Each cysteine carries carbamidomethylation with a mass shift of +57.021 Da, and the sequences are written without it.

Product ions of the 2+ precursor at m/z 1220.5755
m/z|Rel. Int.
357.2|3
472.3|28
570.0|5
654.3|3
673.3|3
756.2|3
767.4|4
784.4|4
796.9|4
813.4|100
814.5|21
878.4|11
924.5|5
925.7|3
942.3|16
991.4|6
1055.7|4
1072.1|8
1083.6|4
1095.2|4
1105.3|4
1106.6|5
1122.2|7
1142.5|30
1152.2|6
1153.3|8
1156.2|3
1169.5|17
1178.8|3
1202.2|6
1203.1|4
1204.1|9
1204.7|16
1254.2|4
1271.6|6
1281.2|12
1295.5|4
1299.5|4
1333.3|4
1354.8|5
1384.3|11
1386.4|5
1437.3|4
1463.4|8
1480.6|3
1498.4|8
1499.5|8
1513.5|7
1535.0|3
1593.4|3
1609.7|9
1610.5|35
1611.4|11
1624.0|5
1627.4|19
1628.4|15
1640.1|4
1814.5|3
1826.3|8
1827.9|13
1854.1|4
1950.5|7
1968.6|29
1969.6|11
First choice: CPENLGEQQLESLEPEDPSLR, probability 0.90
Modified residues: only the fixed ones; Molecular formula: C101H162N28O40S; Monoisotopic mass: 2439.1224 Da; Explained intensity: 60%; Cleavages seen: 5 of 20; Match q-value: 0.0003; From protein: Actin filament-associated protein 1-like 2 (AFAP1L2, Q8N4X5); Residues: 589-609; Observed mass: 2439.136 Da
Marked peaks:
y3-H2O 357.2
y4 472.3
b6-NH3 654.3
y7 813.4
y7 M+1 814.5
y8 942.3
y10 1142.5
b10 1169.5
y11 1271.6
b13-H2O 1480.6
b13 1498.4
b13 M+1 1499.5
b14-H2O 1609.7
b14-NH3 1610.5
b14-NH3 M+1 1611.4
b14 1627.4
b14 M+1 1628.4
b17 1968.6
b17 M+1 1969.6

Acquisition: The analysed material came from Homo sapiens. Recorded for this sample: material: cultured cells; health: colorectal cancer; mixed cell lines: SW480 (non-metastatic) and SW620 (metastatic). The protease here was trypsin. These spectra were measured on LTQ Orbitrap Velos. Expect fragment mass errors of up to 0.5 m/z.